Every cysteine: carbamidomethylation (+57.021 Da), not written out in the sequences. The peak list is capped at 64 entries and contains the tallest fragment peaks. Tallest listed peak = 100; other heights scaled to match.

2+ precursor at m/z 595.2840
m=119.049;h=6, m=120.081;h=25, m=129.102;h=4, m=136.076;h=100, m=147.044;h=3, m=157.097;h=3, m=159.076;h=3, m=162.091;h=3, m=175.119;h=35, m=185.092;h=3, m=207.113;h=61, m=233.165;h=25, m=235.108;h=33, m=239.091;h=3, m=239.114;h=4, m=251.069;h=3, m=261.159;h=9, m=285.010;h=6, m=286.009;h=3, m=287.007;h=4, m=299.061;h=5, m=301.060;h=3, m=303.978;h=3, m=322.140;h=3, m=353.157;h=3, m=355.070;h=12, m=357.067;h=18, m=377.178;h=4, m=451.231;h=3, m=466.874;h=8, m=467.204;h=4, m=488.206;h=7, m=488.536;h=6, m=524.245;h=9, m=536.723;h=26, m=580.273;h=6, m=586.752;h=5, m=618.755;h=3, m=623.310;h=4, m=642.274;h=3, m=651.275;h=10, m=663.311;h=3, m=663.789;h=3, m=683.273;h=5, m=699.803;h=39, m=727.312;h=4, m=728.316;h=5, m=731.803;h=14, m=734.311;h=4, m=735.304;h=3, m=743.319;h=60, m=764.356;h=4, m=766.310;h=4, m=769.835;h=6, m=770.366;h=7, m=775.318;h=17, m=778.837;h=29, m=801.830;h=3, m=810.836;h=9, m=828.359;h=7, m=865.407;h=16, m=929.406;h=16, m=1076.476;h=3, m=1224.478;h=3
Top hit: LFTTM[Oxidation]ELM[Dioxidation]R
Certainty: leaning, 75%
Peak assignments: 120.081 = F immonium, 175.119 = y1, 233.165 = a2, 261.159 = b2, 451.231 = y3, 580.273 = y4, 663.311 = y5-CH4SO, 727.312 = y5, 764.356 = y6-CH4SO, 828.359 = y6, 865.407 = y7-CH4SO, 929.406 = y7, 1076.476 = y8

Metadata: In terms of species, the sample is from Homo sapiens. The protein sample was treated with trypsin for digestion. Precursors were fragmented using HCD; instrument: Q Exactive.